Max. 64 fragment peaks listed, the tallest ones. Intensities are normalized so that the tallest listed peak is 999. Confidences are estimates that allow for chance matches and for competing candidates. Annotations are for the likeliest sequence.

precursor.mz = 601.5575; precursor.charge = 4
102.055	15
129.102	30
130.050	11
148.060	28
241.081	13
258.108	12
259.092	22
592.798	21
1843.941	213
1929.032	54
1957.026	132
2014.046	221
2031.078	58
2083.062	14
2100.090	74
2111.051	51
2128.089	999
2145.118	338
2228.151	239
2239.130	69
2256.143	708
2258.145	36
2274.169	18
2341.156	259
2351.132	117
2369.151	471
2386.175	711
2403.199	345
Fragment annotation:
- y1, 148.060
- b14, 1843.941
- b15, 1957.026
- b16, 2014.046
- b17, 2128.089
- b18, 2256.143
- y1-18, 130.050
- y2-18, 258.108
- y2-17, 259.092
- b17-17, 2111.051
- b18-17, 2239.130
- a15, 1929.032
- a17, 2100.090
- a18, 2228.151
- prec, 2403.199
- imm E, 102.055
What it could be: {"FQRLPSYRSWRTQHIGNQE": "probable"}
Modified residues: none
Theoretical neutral mass: 2402.1992 Da
Error: +0.7 ppm
Share of listed intensity explained: 60%
Bond coverage: 5 of 18
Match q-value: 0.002
Protein match: Receptor-type tyrosine-protein phosphatase C (PTPRC, A0AAA9S9Q3)
Species: Bos taurus
Observed mass: 2402.201 Da

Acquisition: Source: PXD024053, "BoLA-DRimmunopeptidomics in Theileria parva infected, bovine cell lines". Material from Bos taurus was analysed. Cell lysis, BoLA-I depletion then BoLA-DR immunoaffinity capture (ILA-21), acid elution, RP-HPLC fractionation with odd/even pooling; nanoLC-MS/MS on PepMap C18, HCD top20 on Orbitrap Fusion Lumos or Q Exactive HF-X. No protease digestion was performed before the peptides were measured.